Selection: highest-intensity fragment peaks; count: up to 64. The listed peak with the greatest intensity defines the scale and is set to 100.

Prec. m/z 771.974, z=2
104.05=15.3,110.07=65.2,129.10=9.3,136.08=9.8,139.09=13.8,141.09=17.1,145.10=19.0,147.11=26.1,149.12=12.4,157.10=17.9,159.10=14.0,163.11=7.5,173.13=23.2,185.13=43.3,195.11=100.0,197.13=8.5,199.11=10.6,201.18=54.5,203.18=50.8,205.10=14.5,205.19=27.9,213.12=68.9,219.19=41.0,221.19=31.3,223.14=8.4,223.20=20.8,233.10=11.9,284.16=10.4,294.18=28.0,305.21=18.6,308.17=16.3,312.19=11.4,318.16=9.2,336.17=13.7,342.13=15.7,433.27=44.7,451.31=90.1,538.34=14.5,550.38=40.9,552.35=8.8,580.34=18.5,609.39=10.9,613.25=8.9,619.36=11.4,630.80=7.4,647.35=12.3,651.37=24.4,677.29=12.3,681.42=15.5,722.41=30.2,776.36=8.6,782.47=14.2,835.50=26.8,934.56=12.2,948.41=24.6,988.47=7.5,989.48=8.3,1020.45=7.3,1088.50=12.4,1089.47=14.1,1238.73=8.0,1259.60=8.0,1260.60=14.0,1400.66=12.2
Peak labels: y1+ at 451.31, b1+ at 433.27, b4+ at 722.41, b5+ at 835.50, b3+ at 651.37, tag ion at 305.21, b2+ at 580.34, y2+ at 538.34, b6+ at 934.56, y3+ at 609.39, a2+ at 552.35
Candidate sequences:
1) (itraq8)-QFAALVASK(itraq8) | very high
Modified residues: an iTRAQ 8-plex tag on the N-terminus and an iTRAQ 8-plex tag on K9; Chemical formula: C57[13C]14H119N17[15N]2O18; Monoisotopic mass: 1541.9391 Da; Intensity explained: 21%; Backbone bonds with an ion: 8 of 8; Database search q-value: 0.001; Observed mass: 1541.933 Da; Order not fixed by the main ion series: none

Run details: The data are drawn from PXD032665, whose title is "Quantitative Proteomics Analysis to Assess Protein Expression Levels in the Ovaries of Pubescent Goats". organism=Capra hircus. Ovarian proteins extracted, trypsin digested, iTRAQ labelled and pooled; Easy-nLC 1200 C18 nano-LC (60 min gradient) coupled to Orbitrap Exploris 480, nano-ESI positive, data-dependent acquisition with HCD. The proteins were cleaved with trypsin.